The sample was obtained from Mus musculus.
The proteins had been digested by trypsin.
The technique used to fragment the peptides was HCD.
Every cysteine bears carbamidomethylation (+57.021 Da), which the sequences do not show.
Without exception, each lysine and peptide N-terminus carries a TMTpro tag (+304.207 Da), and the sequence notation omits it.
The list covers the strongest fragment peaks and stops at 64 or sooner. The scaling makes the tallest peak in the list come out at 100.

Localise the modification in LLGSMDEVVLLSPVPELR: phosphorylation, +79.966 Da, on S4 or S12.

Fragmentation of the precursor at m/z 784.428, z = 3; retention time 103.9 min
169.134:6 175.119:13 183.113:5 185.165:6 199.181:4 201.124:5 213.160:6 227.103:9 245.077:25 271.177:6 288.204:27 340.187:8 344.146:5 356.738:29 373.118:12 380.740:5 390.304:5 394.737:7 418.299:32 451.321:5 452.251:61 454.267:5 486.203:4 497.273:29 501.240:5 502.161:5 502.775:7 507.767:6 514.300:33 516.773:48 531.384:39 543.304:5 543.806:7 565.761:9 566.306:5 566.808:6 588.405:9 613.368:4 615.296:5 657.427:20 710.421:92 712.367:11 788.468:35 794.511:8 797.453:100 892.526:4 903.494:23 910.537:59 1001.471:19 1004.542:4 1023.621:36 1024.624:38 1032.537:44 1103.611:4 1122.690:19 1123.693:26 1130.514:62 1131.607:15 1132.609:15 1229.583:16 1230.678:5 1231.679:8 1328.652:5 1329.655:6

Site: S4. Peptide: LLGS[+79.9663]MDEVVLLSPVPELR. A fit to y7 at 797.453, y8 at 910.537 and b7 at 1130.514 is obtained with S4 and not with S12.

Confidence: confident
Annotated peaks: y1 = 175.119 | int(LS-H2O) = 183.113 | int(VL-CO) = 185.165 | int(LS) = 201.124 | int(VL) = 213.160 | int(PE) = 227.103 | int(DE) = 245.077 | y2-NH3 = 271.177 | y2 = 288.204 | int(PEL) = 340.187 | int(DEV) = 344.146 | a1 = 390.304 | b1 = 418.299 | y4-NH3 = 497.273 | y4 = 514.300 | b2 = 531.384 | b3 = 588.405 | y5 = 613.368 | b4-H3PO4 = 657.427 | y6 = 710.421 | b5-H3PO4 = 788.468 | y7 = 797.453 | y8-H2O = 892.526 | b6-H3PO4 = 903.494 | y8 = 910.537 | b6 = 1001.471 | y9 = 1023.621 | y9 iso1 = 1024.624 | b7-H3PO4 = 1032.537 | y10 = 1122.690 | y10 iso1 = 1123.693 | b7 = 1130.514 | b8-H3PO4 = 1131.607 | b8-H3PO4 iso1 = 1132.609 | b8 = 1229.583 | b9-H3PO4 = 1230.678 | b9-H3PO4 iso1 = 1231.679 | b9 = 1328.652 | b9 iso1 = 1329.655